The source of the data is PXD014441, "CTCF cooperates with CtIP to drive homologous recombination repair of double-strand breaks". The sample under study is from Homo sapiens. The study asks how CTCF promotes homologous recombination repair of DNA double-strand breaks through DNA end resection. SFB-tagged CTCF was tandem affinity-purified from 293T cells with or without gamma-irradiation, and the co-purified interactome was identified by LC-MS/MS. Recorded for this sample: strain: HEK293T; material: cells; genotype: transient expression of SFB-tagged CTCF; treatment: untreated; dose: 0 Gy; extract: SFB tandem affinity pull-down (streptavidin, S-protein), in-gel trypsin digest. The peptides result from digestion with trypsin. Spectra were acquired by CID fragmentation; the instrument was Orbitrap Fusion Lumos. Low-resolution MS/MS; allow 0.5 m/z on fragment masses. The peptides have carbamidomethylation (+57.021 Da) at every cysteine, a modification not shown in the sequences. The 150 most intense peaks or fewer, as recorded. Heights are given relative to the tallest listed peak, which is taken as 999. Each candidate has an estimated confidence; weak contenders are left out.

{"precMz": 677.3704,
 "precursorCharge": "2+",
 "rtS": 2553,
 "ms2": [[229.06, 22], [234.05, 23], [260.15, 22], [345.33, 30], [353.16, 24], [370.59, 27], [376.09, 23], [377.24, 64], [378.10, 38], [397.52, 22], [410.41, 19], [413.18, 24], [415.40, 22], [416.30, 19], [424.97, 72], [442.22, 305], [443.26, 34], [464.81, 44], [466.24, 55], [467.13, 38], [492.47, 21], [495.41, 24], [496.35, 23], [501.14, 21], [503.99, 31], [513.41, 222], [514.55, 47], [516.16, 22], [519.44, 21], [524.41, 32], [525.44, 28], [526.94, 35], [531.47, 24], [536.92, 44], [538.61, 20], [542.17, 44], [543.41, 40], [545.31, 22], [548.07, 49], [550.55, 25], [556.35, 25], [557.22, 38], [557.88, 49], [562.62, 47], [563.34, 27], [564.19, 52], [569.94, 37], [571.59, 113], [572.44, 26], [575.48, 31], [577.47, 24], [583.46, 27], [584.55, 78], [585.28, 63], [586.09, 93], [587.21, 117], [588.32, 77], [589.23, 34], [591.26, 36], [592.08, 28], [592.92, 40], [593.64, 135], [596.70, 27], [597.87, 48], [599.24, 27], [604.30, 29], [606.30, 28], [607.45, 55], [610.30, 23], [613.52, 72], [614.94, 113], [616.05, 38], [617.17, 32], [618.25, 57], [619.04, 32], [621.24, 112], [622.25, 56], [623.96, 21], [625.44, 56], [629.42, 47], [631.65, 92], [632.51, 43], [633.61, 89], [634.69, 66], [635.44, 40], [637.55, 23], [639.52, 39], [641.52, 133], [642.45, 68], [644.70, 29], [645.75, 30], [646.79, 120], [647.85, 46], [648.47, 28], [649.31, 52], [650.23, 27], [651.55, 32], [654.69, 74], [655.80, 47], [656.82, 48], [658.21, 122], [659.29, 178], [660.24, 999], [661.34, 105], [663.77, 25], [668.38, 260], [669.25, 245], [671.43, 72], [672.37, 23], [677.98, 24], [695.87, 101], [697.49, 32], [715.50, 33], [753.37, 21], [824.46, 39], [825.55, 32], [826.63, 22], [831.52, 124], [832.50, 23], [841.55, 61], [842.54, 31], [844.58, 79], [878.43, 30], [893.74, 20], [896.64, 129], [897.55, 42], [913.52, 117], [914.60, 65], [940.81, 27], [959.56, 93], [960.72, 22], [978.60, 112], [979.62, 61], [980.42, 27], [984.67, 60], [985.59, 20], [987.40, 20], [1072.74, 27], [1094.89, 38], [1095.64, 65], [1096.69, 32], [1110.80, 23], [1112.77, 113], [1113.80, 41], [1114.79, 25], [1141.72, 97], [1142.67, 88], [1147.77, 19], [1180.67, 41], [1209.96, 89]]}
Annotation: [(260.15, "y2 +LK"), (1095.64, "y9"), (641.52, "b5"), (442.22, "b7²⁺ +KI"), (668.38, "p-H2O²⁺"), (642.45, "b5 isotope"), (1096.69, "y9 isotope")]
Proposed peptide: EERPEKIPDLK
ID confidence: tentative
Precursor neutral mass: 1352.726 Da